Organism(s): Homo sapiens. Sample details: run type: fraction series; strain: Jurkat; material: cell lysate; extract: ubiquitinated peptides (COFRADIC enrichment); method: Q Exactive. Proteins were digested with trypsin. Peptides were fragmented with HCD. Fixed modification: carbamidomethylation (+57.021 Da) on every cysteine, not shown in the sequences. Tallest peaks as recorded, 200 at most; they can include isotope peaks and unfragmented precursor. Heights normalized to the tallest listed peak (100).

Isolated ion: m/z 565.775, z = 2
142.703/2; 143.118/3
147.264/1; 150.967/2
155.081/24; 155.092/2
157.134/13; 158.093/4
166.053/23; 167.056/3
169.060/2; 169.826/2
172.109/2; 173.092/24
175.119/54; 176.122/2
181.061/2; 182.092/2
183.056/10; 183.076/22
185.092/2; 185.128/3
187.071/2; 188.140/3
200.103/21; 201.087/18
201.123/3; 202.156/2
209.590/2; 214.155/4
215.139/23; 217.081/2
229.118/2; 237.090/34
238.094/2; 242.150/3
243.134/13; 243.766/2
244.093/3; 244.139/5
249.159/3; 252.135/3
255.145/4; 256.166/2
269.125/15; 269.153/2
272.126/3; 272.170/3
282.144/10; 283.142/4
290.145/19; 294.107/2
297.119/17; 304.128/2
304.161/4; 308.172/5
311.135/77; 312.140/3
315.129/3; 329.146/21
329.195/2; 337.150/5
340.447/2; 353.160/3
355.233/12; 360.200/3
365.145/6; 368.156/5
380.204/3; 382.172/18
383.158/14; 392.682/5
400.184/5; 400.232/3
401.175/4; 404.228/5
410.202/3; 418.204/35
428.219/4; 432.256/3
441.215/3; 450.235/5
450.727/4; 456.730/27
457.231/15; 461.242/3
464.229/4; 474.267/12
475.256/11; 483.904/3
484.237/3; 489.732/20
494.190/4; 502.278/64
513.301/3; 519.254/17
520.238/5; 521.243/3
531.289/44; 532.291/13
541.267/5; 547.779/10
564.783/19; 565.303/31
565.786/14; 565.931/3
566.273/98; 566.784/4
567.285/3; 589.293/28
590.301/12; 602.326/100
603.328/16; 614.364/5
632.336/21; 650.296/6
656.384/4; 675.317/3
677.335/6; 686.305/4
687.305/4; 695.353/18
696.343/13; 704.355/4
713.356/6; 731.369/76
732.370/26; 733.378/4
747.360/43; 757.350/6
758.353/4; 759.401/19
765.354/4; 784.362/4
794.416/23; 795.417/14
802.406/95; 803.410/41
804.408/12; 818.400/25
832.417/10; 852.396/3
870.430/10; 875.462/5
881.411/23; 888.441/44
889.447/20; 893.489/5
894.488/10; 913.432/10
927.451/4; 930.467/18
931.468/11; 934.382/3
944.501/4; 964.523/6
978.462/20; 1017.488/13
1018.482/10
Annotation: 175.12 is y1 +R | 290.15 is y2 +D | 418.20 is y3 +Q | 531.29 is y4 +L | 602.33 is y5 +A | 731.37 is y6 +Q[+0.9840] | 802.41 is y7 +A | 930.47 is y8 +Q | 201.09 is b2 +EA | 329.15 is b3 +Q | 400.18 is b4 +A | 158.09 is y1-NH3 | 401.18 is y3-NH3 | 913.43 is y8-NH3 | 456.73 is y8-H2O(2+) | 183.08 is b2-H2O | 311.14 is b3-H2O | 382.17 is b4-H2O | 383.16 is b4-NH3 | 173.09 is a2 | 157.13 is int. AL-CO | 172.11 is int. AQ-CO | 185.13 is int. AL | 200.10 is int. AQ | 214.16 is int. LQ-CO | 242.15 is int. LQ | 244.09 is int. QD | 272.13 is int. AQ[+0.9840]A | 176.12 is y1+i | 312.14 is b3-H2O+i | 457.23 is y8-H2O(2+)+i | 532.29 is y4+i | 603.33 is y5+i | 732.37 is y6+i | 733.38 is y6+2i | 803.41 is y7+i | 804.41 is y7+2i | 931.47 is y8+i
Candidates, best first:
- EAQAQ[+0.9840]ALQDR, probability 0.99
Mods: deamidation on Q5; Formula: C45H75N15O19; Calculated mass: 1129.5364 Da; Bond coverage: 8 of 9; Organism: Homo sapiens; Observed mass: 1129.535 Da; Order not shown by the fragments: E1-A2